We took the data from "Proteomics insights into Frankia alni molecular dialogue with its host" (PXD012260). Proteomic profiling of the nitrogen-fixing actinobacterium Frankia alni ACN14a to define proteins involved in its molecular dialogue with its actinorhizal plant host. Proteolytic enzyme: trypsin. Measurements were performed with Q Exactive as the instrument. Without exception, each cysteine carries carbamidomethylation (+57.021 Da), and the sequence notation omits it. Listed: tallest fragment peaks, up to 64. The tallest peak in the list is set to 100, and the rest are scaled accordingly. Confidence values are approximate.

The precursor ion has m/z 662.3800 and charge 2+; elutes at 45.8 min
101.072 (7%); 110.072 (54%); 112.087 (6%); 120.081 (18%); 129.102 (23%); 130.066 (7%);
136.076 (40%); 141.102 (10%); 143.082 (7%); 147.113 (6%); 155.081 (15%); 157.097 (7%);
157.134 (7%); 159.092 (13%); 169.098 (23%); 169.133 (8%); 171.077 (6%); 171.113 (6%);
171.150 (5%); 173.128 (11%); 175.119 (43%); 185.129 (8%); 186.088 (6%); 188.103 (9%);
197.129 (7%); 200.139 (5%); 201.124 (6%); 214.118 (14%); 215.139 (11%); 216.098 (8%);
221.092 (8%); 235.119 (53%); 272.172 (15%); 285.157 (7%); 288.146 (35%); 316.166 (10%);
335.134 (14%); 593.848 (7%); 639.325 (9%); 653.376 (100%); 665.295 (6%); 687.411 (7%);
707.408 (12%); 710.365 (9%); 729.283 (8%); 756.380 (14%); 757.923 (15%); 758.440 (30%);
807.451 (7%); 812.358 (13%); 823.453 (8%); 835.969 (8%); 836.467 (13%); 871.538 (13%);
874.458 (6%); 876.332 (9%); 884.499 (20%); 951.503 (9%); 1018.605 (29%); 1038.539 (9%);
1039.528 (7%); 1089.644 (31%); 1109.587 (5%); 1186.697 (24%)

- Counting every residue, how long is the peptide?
  A total of 12 residues.

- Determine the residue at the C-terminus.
  Arginine, R.

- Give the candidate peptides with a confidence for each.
  HPAFLANIATLR
Confidence in the match: secure, 99%

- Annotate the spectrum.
  653.376 is precursor-H2O++, 110.072 is imm H, 235.119 is b2, 175.119 is y1, 288.146 is b3-H2O, 1089.644 is y10, 1018.605 is y9, 1186.697 is y11, 169.098 is internal PA, 120.081 is imm F, 871.538 is y8, 215.139 is internal TL, 316.166 is internal PAF, 141.102 is internal PA-CO, 185.129 is internal LA, 593.848 is y11++, 197.129 is internal TL-H2O, 157.134 is internal LA-CO, 687.411 is y6, 112.087 is imm R-NH3, 186.088 is internal AN

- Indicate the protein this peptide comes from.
  Flavoprotein domain-containing protein (FRAAL5517, Q0REG0), residues 130 to 141.